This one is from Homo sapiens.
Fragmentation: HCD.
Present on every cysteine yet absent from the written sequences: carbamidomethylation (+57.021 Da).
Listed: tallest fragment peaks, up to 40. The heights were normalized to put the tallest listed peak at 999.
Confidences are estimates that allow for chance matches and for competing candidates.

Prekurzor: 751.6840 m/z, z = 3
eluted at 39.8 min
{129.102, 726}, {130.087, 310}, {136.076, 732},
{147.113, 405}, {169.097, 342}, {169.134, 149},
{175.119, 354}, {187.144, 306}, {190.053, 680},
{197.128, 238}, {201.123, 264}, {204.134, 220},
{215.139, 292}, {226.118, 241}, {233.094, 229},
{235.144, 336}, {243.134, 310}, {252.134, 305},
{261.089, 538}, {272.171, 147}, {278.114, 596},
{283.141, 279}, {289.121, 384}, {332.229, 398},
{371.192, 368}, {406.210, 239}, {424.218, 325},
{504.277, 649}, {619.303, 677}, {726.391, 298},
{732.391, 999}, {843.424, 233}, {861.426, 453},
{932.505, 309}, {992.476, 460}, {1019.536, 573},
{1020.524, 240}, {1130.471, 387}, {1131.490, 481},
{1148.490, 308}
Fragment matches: 147.113 -> y1+; 204.134 -> y2+; 332.229 -> y3+; 504.277 -> y5+; 619.303 -> y6+; 732.391 -> y7+; 861.426 -> y8+; 992.476 -> y9+; 190.053 -> b1+; 289.121 -> b2+; 1148.490 -> b10+; 129.102 -> y1-H2O+; 130.087 -> y1-NH3+; 843.424 -> y8-H2O+; 1130.471 -> b10-H2O+; 187.144 -> internal-TL-CO; 197.128 -> internal-TL-H2O; 215.139 -> internal-TL; 233.094 -> internal-ME-CO; 243.134 -> internal-EI; 261.089 -> internal-ME
Shortlist:
1) [Acetyl]-M[Oxidation]VVERDDGSTLMEIDGDKGK | 99%
Mods: acetylation on the N-terminus and oxidation on M1
Cleavages seen: 11 of 19
Source protein: Actin-like protein 6A (ACTL6A, O96019)